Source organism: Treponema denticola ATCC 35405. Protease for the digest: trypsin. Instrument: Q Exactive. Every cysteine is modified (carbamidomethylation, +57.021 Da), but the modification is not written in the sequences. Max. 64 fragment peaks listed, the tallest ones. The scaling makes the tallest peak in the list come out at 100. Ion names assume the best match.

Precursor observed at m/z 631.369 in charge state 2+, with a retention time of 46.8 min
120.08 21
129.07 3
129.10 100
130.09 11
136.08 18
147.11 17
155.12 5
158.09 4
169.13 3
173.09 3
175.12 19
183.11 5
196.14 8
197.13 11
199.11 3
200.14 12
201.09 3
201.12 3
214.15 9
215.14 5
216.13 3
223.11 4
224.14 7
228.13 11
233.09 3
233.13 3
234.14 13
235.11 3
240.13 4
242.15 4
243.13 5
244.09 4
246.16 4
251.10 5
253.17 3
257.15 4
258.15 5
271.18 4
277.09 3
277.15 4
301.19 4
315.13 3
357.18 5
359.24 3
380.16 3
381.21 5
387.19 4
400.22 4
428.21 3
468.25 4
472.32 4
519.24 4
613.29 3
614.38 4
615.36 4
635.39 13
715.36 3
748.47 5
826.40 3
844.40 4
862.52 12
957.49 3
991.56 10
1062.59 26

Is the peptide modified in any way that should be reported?
Modifications to report: none.

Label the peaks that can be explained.
136.08 → imm(Y)
158.09 → y1-NH3
175.12 → y1
183.11 → b2-NH3
200.14 → b2
246.16 → y2
253.17 → b3-H2O
271.18 → b3
315.13 → internal-AEN
357.18 → internal-ENI
359.24 → y3
400.22 → b4
428.21 → internal-AENI
472.32 → y4
635.39 → y5
748.47 → y6
862.52 → y7
991.56 → y8
1062.59 → y9

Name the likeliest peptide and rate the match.
- AKAENIYLIAR, very strong

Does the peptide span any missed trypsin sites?
1 missed, following K2.

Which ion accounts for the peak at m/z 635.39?
Peak m/z 635.39 -> y5: the last 5 residues (YLIAR), charge 1+.

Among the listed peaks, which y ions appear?
y1, y2, y3, y4, y5, y6, y7, y8 and y9.